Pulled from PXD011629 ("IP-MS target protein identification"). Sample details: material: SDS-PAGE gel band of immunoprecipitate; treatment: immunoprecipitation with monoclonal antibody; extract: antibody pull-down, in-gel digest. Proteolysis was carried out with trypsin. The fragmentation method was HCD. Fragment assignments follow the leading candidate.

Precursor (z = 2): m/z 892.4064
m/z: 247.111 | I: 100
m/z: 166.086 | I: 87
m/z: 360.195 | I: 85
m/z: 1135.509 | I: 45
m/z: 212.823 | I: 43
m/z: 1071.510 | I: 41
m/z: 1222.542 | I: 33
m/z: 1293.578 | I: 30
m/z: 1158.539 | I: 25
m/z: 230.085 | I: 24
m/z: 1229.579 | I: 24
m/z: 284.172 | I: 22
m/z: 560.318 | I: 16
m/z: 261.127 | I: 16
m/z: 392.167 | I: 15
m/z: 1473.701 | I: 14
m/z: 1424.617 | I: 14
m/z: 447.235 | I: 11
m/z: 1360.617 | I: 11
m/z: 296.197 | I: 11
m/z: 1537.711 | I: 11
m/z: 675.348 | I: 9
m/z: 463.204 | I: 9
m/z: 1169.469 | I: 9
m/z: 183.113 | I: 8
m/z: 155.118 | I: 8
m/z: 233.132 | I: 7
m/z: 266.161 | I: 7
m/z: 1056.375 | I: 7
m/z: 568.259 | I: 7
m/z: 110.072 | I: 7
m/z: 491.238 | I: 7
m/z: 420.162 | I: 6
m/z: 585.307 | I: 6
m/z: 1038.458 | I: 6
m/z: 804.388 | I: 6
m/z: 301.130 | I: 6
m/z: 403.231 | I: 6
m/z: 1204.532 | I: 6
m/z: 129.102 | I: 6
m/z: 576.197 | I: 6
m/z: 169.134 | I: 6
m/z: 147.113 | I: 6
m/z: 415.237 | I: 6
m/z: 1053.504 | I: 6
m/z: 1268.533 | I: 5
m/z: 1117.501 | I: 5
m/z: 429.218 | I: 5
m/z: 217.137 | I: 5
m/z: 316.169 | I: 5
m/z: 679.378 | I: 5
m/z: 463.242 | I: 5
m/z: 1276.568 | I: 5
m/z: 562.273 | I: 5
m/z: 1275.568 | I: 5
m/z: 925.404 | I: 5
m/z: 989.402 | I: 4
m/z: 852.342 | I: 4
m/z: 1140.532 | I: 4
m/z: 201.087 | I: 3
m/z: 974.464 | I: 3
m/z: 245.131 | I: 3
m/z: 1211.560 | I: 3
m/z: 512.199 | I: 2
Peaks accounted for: 147.113 y_1+; 284.172 y_2+; 447.235 y_3+; 560.318 y_4+; 675.348 y_5+; 804.388 y_6+; 1038.458 y_8+; 1135.509 y_9+; 568.259 y_9++; 1222.542 y_10+; 1293.578 y_11+; 1424.617 y_12+; 1537.711 y_13+; 247.111 b_2+; 360.195 b_3+; 491.238 b_4+; 562.273 b_5+; 129.102 y_1-H2O+; 266.161 y_2-H2O+; 974.464 y_8-CH4SO+; 1071.510 y_9-CH4SO+; 1117.501 y_9-H2O+; 1158.539 y_10-CH4SO+; 1204.532 y_10-H2O+; 1229.579 y_11-CH4SO+; 1275.568 y_11-H2O+; 1360.617 y_12-CH4SO+; 1473.701 y_13-CH4SO+; 183.113 b_2-CH4SO+; 296.197 b_3-CH4SO+; 585.307 b_6-CH4SO+; 463.242 a_4+; 217.137 internal LM-CO; 233.132 internal M[Oxidation]L-CO; 245.131 internal LM; 261.127 internal M[Oxidation]L; 301.130 internal YH; 316.169 internal LMA; 392.167 internal M[Oxidation]LM; 463.204 internal M[Oxidation]LMA; 576.197 internal PSM[Oxidation]ED; 110.072 imm(H); 1276.568 y_11-H2O+ isotope
Assignment: VM[Oxidation]LMASPSM[Oxidation]EDLYHK
Estimated confidence: almost certain
Not ruled out: n/a
Formula: C76H122N18O25S3 | Precursor error: -0.5 ppm | Intensity explained: 73% | Cleavages seen: 12 of 14 | From protein: Cell division cycle and apoptosis regulator protein 1 (CCAR1, Q8IX12) | Position in protein: 449-463 | Organism: Homo sapiens | Order taken from the database: V1-M2, S8-M9